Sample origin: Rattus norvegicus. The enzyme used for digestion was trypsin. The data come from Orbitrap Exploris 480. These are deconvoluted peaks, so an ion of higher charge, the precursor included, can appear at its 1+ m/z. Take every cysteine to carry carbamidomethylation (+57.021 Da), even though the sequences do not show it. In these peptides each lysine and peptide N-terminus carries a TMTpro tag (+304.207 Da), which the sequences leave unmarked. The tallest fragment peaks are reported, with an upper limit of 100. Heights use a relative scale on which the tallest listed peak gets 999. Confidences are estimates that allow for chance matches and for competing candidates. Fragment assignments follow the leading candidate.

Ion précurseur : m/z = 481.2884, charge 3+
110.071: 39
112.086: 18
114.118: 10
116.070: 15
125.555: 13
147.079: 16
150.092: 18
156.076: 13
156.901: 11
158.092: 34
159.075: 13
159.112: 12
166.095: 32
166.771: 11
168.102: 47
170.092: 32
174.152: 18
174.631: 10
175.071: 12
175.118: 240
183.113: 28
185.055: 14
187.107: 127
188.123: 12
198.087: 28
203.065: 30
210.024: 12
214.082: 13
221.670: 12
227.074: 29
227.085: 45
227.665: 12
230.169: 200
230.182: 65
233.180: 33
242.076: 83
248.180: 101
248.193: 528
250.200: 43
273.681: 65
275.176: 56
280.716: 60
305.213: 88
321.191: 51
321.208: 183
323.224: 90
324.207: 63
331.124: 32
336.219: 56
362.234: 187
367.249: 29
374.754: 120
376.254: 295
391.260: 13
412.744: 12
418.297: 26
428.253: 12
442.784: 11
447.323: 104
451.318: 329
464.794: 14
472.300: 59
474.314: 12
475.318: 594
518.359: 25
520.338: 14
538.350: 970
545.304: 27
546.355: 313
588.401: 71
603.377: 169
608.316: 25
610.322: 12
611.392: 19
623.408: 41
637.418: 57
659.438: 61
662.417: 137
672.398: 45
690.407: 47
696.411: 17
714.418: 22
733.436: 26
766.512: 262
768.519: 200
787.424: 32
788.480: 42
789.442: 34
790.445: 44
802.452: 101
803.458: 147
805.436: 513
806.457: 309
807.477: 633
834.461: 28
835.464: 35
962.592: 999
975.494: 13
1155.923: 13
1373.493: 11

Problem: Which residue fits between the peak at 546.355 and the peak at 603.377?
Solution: Peak-to-peak difference 57.022; matches glycine (G), residue mass 57.021.

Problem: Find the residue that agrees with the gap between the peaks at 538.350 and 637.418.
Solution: Peak-to-peak difference 99.068; matches valine (V), residue mass 99.068.

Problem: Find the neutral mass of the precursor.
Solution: Neutral mass = 3 × (m/z − 1.00728) = 1440.843 Da.

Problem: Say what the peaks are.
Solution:
y1 +K: 451.318
y2 +S: 538.350
y3 +V: 637.418
b1 +G: 362.234
b2 +I: 475.318
b3 +A: 546.355
b4 +G: 603.377
b5 +S: 690.407
b6 +D: 805.436
y2-H2O: 520.338
b5-H2O: 672.398
b6-H2O: 787.424
a2: 447.323
a3: 518.359
a5: 662.417
AGSD internal: 331.124
whole tag: 305.213

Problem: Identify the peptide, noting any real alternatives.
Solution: GIAGSDVSK
Confidence: confident, 99%

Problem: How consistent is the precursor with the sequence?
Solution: That is an error of 0.0 ppm, since the calculated m/z is 481.2884.

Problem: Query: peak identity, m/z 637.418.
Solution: Ion y3 is the peak at m/z 637.418: the last 3 residues (VSK), charge 1+.